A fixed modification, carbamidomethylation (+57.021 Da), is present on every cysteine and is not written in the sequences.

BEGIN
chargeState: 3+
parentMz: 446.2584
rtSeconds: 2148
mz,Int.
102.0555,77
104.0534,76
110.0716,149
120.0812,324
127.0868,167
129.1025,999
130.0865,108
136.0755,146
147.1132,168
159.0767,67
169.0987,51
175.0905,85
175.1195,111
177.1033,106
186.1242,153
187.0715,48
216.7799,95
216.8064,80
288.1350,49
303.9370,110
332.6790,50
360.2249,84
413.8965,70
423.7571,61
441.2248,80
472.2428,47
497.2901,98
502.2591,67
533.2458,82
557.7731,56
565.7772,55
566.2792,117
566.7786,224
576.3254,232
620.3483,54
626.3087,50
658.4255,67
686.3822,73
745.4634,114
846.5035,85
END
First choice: GKGTFTSGLKGGVK (confident, 99%)
Chemical formula: C59H101N17O18
Bonds covered: 7 of 13
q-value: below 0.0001
Organism: Mus musculus
Peak identities:
mz,ion
120.0812,imm(F)
129.1025,y1-H2O
130.0865,y1-NH3
147.1132,y1
169.0987,b2-NH3
186.1242,b2
360.2249,y4
423.7571,y9^2+
497.2901,y10^2+
576.3254,y12^2+
658.4255,y7
745.4634,y8
846.5035,y9

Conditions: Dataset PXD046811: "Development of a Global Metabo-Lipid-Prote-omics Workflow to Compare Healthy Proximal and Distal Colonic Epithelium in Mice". Origin (species): Mus musculus. Recorded for this sample: genotype: wild type; health: healthy. Cleaved with trypsin. Run on Q Exactive HF-X, fragmented with HCD.